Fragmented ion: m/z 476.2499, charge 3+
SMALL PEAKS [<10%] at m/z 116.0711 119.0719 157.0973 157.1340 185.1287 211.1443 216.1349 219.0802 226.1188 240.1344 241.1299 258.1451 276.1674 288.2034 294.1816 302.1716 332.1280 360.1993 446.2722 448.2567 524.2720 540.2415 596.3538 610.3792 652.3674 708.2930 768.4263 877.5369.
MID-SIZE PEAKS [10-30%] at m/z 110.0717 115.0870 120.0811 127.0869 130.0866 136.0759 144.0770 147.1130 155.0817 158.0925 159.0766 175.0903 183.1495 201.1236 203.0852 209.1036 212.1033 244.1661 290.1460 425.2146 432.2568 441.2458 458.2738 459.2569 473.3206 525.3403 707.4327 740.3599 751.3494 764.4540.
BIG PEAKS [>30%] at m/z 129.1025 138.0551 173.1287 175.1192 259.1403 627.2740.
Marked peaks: [(175.1192, "y1 +R"), (288.2034, "y2 +I"), (473.3206, "y3 +K(+57.02)"), (610.3792, "y4 +H"), (707.4327, "y5 +P"), (764.4540, "y6 +G"), (877.5369, "y7 +L"), (203.0852, "b2 +AM"), (158.0925, "y1-NH3"), (175.0903, "a2"), (110.0717, "Imm-H")]
Sequence: AMAM(+15.99)ELGPHK(+57.02)IR
How sure: likely
Also possible: AM(+15.99)AMELGPHK(+57.02)IR, unlikely
Protein match: Carbonyl reductase [NADPH] 2 (Cbr2, P08074); Location: 162-173; Organism: Mus musculus; Precursor neutral mass: 1425.728 Da

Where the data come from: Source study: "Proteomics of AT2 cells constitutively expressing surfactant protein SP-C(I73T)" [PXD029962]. Source species: Mus musculus. Sample conditions: strain: C57BL/6J; material: isolated lung alveolar type 2 cells; genotype: Sftpc I73T knock-in with Emc3 deletion in AT2 cells (I73T/CreERT;Emc3 flox/flox). Proteins were subjected to digestion with trypsin. For these measurements the instrument was Q Exactive HF and fragmentation was done by HCD.